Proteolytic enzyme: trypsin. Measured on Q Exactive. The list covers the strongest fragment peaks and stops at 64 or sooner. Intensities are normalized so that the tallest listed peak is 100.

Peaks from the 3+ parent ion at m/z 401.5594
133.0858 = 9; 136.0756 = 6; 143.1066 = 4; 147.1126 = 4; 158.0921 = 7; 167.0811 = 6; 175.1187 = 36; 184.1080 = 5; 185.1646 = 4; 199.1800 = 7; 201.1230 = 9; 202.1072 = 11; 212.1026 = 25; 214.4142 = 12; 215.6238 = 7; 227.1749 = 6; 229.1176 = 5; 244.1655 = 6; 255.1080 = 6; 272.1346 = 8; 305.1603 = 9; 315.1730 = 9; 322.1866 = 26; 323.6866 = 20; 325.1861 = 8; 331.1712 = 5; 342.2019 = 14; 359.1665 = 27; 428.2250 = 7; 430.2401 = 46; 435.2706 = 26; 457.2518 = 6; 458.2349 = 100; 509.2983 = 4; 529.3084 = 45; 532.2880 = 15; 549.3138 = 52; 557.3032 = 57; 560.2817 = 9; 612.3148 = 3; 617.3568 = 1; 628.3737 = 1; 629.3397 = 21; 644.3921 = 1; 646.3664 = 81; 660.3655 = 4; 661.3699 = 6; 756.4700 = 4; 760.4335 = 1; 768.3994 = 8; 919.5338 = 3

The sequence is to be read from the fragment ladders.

The precursor's neutral mass is 1201.656 Da, given m/z 401.5594 and charge 3+.

The y ions, taken from the C-terminus, build up from water plus a proton (19.018):
y1 175.1187: +156.1009 = R
y2 322.1866: +147.0679 = F
y3 435.2706: +113.0840 = L/I
y4 549.3138: +114.0432 = N
y5 646.3664: +97.0526 = P
Intact peptide (MH+) less the final y ion: 556.30 = an unresolved gap

b series read N-terminus first; origin at a proton (1.007):
b2 272.1346: +271.1273 = a gap (could be D + R, in either order)
b3 359.1665: +87.0319 = S
b4 458.2349: +99.0684 = V
b5 557.3032: +99.0683 = V
b7 768.3994: +211.0962 = a gap (could be N + P, in either order)
Final b -> MH+ less water: 416.25 = an unresolved gap

That gives (271.1273 Da)SVVPNLFR; these steps do not settle the rest. L is written for L/I.

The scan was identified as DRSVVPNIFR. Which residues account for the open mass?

DR weighs 271.128, for the gap of 271.1273.
Total: 1201.657 Da calculated, 1201.656 Da from the precursor.

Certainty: 99%
Annotation: 158.0921 is y(1)-NH3, 175.1187 is y(1), 184.1080 is int. PN-CO, 212.1026 is int. PN, 255.1080 is b(2)-NH3, 272.1346 is b(2), 305.1603 is y(2)-NH3, 315.1730 is y(5)-NH3²⁺, 322.1866 is y(2), 323.6866 is y(5)²⁺, 325.1861 is int. PNI, 331.1712 is a(3), 359.1665 is b(3), 430.2401 is a(4), 435.2706 is y(3), 458.2349 is b(4), 529.3084 is a(5), 532.2880 is y(4)-NH3, 549.3138 is y(4), 557.3032 is b(5), 629.3397 is y(5)-NH3, 646.3664 is y(5), 768.3994 is b(7)